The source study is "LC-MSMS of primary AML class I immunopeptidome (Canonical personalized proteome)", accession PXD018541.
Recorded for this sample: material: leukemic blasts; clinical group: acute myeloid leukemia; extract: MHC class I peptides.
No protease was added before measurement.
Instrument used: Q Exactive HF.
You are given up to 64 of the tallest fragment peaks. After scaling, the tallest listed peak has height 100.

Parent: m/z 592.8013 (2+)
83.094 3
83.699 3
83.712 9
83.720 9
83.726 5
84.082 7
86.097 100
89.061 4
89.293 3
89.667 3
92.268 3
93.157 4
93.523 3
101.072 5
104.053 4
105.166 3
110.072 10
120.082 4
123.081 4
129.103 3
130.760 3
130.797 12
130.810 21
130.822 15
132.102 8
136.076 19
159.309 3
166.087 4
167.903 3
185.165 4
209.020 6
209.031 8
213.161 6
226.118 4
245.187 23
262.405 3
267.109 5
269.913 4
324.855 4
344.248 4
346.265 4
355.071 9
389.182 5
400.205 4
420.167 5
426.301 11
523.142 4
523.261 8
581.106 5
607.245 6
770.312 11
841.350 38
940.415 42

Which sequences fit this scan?
EHDPQYAVIL 0.98

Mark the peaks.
{"132.102": "y1", "245.187": "y2", "267.109": "b2", "607.245": "b5", "770.312": "b6", "841.350": "b7", "940.415": "b8", "185.165": "int(VI-CO)", "213.161": "int(VI)", "226.118": "int(PQ)", "389.182": "int(PQY)", "86.097": "imm L/I", "101.072": "imm Q", "110.072": "imm H", "136.076": "imm Y"}

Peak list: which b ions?
b2, b5, b6, b7 and b8.